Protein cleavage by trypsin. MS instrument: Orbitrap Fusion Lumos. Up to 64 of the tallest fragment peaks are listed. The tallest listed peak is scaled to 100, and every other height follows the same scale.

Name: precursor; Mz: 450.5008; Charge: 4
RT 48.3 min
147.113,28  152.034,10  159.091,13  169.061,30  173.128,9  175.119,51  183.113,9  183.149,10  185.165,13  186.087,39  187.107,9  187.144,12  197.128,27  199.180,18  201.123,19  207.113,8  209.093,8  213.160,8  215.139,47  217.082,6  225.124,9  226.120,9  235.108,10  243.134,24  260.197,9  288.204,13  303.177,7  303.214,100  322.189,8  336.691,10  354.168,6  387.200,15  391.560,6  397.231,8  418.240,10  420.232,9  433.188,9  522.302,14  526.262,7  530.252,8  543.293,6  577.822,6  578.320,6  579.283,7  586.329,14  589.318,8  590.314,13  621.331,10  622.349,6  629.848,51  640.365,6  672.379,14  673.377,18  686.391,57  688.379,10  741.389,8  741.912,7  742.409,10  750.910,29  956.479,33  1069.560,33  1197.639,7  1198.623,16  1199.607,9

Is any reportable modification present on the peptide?
Modifications to report: none.

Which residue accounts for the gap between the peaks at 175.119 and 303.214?
The spacing comes out at 128.095. That corresponds to lysine (K), residue mass 128.095.

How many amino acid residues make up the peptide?
15 residues long.

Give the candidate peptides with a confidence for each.
GQLELSQVRQEIDKR
Match confidence: secure, 99%

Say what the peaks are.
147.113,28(?)  152.034,10(?)  159.091,13(?)  169.061,30(b2-NH3)  173.128,9(int. LS-CO)  175.119,51(y1)  183.113,9(int. LS-H2O)  183.149,10(?)  185.165,13(?)  186.087,39(b2)  187.107,9(?)  187.144,12(?)  197.128,27(?)  199.180,18(?)  201.123,19(int. LS)  207.113,8(?)  209.093,8(?)  213.160,8(?)  215.139,47(int. LE-CO)  217.082,6(?)  225.124,9(int. LE-H2O)  226.120,9(?)  235.108,10(?)  243.134,24(int. LE)  260.197,9(?)  288.204,13(?)  303.177,7(?)  303.214,100(y2)  322.189,8(?)  336.691,10(?)  354.168,6(?)  387.200,15(?)  391.560,6(?)  397.231,8(?)  418.240,10(y3)  420.232,9(y10³⁺)  433.188,9(?)  522.302,14(y8²⁺)  526.262,7(?)  530.252,8(?)  543.293,6(?)  577.822,6(y9-NH3²⁺)  578.320,6(y9-NH3²⁺+i)  579.283,7(?)  586.329,14(y9²⁺)  589.318,8(?)  590.314,13(?)  621.331,10(y10-NH3²⁺)  622.349,6(?)  629.848,51(y10²⁺)  640.365,6(?)  672.379,14(?)  673.377,18(?)  686.391,57(y11²⁺)  688.379,10(?)  741.389,8(?)  741.912,7(y12-H2O²⁺)  742.409,10(y12-H2O²⁺+i)  750.910,29(y12²⁺)  956.479,33(?)  1069.560,33(?)  1197.639,7(?)  1198.623,16(?)  1199.607,9(?)